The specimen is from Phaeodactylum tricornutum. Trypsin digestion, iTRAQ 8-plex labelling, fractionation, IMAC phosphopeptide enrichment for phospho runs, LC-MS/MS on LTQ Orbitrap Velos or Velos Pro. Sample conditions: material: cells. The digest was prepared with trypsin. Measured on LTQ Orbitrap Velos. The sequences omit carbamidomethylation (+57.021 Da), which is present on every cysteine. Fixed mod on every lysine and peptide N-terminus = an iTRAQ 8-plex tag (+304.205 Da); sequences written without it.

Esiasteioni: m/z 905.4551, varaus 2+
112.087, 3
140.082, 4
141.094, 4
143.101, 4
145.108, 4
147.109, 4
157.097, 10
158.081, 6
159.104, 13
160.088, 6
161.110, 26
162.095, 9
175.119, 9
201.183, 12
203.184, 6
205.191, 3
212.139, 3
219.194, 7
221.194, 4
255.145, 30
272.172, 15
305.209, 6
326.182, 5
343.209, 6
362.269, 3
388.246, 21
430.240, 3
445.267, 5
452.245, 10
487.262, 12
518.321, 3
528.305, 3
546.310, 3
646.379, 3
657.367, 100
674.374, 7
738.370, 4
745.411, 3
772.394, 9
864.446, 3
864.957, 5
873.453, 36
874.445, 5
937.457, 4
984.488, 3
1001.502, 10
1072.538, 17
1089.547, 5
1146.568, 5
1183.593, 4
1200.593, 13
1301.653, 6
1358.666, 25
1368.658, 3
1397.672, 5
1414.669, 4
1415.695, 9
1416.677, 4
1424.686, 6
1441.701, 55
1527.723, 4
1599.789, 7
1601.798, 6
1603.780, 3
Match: M[Oxidation]GTQAQTDGIGSAPR
Chance of being right: 99%
Modifications: oxidation on M1
Share of listed intensity explained: 52%
Cleavages seen: 12 of 14
Order taken from the database: Q6-T7, G9-I10
Annotation: 112.087: R-NH3 immonium, 175.119: y(1), 255.145: y(2)-NH3, 272.172: y(2), 326.182: y(3)-NH3, 343.209: y(3), 430.240: y(4), 452.245: b(1), 487.262: y(5), 657.367: y(7), 674.374: b(4)-CH4SO, 738.370: b(4), 745.411: b(5)-CH4SO, 772.394: y(8), 873.453: parent-CH4SO 2+, 1001.502: y(10), 1072.538: y(11), 1089.547: b(8)-CH4SO, 1146.568: b(9)-CH4SO, 1200.593: y(12), 1301.653: y(13), 1358.666: y(14)